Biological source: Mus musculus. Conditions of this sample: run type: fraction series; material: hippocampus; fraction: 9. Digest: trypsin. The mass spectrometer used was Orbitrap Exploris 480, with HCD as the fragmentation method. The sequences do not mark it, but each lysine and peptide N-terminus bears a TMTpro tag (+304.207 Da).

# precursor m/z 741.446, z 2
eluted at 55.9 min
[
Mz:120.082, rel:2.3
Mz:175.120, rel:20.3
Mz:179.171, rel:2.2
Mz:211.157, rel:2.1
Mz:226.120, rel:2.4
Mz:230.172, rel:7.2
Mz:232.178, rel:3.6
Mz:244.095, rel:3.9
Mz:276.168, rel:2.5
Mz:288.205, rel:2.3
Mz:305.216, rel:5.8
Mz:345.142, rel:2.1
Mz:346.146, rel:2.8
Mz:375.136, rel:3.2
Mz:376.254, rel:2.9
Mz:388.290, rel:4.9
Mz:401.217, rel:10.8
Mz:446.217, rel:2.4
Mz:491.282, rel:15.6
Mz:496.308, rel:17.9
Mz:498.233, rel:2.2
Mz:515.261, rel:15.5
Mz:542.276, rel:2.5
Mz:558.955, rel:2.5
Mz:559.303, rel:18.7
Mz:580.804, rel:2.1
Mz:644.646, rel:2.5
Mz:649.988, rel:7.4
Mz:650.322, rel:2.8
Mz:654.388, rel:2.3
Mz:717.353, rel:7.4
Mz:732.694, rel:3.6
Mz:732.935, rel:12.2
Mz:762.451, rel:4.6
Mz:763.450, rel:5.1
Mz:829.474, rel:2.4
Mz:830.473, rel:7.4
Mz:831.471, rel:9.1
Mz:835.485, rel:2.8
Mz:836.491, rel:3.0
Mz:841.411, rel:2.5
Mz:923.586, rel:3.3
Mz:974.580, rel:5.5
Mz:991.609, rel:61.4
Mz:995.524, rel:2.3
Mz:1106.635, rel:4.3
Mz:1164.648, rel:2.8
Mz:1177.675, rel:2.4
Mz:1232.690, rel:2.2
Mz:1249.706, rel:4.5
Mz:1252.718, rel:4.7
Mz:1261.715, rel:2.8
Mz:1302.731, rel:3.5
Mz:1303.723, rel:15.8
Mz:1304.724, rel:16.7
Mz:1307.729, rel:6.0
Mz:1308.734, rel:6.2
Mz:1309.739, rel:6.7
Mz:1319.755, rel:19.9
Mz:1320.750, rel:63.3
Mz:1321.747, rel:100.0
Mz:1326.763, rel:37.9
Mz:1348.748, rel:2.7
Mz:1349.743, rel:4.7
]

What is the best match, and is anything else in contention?
#1 ADKPWTR - 85%

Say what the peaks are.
{"175.120": "y(1)", "276.168": "y(2)", "305.216": "tag ion", "376.254": "b(1)", "491.282": "b(2)", "496.308": "y(5)++", "542.276": "y(4)-NH3", "559.303": "y(4)", "654.388": "b(6)++", "732.935": "p-NH3++", "831.471": "DKPW internal", "923.586": "b(3)", "974.580": "y(5)-NH3", "991.609": "y(5)", "1106.635": "y(6)"}

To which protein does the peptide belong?
Phosphatase and actin regulator 1 (Phactr1, Q2M3X8), residues 538 to 544 (other genes whose proteins hold it: 1).